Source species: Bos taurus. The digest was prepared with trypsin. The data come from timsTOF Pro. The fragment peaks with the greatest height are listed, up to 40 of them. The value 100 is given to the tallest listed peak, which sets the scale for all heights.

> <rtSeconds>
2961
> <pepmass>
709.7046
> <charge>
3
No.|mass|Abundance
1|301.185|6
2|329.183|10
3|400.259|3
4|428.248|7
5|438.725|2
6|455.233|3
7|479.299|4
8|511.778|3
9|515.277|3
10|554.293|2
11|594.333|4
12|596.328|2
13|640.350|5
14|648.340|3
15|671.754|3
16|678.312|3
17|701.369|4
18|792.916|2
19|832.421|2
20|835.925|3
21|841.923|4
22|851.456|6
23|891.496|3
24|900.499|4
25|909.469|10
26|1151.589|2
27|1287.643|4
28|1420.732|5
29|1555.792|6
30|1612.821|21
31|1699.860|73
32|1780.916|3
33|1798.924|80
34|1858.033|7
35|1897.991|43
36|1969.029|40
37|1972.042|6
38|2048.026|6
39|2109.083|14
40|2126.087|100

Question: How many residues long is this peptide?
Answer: Number of residues: 20.

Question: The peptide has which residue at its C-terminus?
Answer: Lysine [K].

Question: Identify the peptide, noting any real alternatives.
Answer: GTAVVSGEFKEISLDDFKGK - 99%

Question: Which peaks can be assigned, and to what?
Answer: 479.299 y4; 594.333 y5; 909.469 y8; 455.233 y8++; 511.778 y9++; 1151.589 y10; 640.350 y11++; 1555.792 y13; 1612.821 y14; 1699.860 y15; 1798.924 y16; 1897.991 y17; 1969.029 y18; 329.183 b4; 428.248 b5; 515.277 b6; 841.923 y15-NH3++; 1780.916 y16-H2O; 554.293 b7-H2O; 1287.643 b13-H2O; 701.369 b14-NH3++; 301.185 a4

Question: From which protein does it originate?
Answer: Thioredoxin-dependent peroxide reductase, mitochondrial (PRDX3, P35705), residues 75 to 94.